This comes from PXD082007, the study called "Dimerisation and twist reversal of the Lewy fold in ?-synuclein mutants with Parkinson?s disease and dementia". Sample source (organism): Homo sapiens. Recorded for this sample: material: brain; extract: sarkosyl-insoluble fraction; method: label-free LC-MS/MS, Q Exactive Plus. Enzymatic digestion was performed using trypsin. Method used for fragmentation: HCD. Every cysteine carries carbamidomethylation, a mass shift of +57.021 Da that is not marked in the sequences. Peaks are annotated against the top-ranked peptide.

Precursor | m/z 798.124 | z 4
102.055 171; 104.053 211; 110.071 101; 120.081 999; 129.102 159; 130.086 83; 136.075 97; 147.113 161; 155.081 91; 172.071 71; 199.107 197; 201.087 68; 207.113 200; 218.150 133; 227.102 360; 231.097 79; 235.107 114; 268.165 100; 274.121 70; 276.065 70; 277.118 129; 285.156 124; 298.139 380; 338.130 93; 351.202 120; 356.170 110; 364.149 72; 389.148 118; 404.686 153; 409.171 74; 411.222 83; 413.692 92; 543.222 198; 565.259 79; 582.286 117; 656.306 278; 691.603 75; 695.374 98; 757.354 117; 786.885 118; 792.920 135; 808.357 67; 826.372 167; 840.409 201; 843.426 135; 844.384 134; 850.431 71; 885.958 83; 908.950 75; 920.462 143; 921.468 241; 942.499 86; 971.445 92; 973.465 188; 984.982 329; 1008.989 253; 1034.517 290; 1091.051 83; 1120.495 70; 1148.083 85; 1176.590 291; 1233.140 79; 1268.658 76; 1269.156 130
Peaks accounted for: immonium E = 102.06, immonium M = 104.05, immonium H = 110.07, immonium F = 120.08, y1-H2O = 129.10, y1-NH3 = 130.09, immonium Y = 136.08, y1 = 147.11, y3++ = 199.11, internal AMA = 274.12, b14++ = 786.89, y8 = 840.41, b15++ = 843.43, b16++ = 908.95, y9 = 971.45, b17++ = 973.47, b18++ = 1008.99
Proposed sequence: LFEELVRASSHSTDLMEAMAMGSVEASYK
Reliability: 0.90
Competing matches: none found
Formula: C136H217N35O47S3; Theoretical neutral mass: 3188.4828 Da; Bonds covered: 9 of 28; Protein: Isoform M1 of Pyruvate kinase PKM (PKM, P14618-2); Species: Homo sapiens; Stretches of unproven order: L1-D14, M19-A20, G22-A26, S27-Y28